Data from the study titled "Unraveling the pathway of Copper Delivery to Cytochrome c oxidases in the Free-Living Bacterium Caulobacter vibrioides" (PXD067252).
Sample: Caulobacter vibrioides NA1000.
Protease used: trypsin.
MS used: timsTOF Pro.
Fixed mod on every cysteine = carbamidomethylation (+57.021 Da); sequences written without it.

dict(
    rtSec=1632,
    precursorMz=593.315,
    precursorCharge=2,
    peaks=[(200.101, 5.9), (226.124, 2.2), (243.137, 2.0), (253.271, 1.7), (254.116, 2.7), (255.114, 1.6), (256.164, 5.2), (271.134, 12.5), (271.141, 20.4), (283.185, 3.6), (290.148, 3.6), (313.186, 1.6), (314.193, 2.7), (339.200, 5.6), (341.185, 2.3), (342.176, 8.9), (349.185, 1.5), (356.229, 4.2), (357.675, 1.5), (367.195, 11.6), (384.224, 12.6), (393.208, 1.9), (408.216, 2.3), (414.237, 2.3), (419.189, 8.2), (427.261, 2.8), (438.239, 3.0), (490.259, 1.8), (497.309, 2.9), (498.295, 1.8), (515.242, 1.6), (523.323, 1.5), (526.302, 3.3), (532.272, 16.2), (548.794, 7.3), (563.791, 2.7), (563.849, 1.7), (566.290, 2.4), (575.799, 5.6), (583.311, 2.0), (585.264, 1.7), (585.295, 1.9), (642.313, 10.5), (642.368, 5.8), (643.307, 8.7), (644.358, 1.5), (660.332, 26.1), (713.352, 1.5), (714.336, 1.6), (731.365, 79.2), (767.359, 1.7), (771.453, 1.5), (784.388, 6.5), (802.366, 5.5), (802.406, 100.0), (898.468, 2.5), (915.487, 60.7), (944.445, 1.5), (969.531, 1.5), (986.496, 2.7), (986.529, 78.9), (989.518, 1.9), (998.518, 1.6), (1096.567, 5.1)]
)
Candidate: AQALAAQLEDR (confidence 0.99)
Formula: C49H84N16O18
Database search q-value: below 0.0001
Taxon: Caulobacter vibrioides
Measured neutral mass: 1184.615 Da
Stretches of unproven order: A1-Q2, D10-R11
Fragment ions:
802.41 → y7
731.37 → y6
986.53 → y9
915.49 → y8
660.33 → y5
271.14 → b3
532.27 → y4
384.22 → b4
367.20 → b4-NH3
642.31 → y5-H2O
643.31 → y5-NH3
419.19 → y3
548.79 → y10-H2O++
784.39 → y7-H2O
200.10 → b2
256.16 → internal ALA
1096.57 → y10-H2O
356.23 → a4
290.15 → y2
526.30 → b6
438.24 → b5-NH3
254.12 → b3-NH3
898.47 → y8-NH3
515.24 → y4-NH3
313.19 → internal QAL
714.34 → y6-NH3
357.68 → y6-NH3++
713.35 → y6-H2O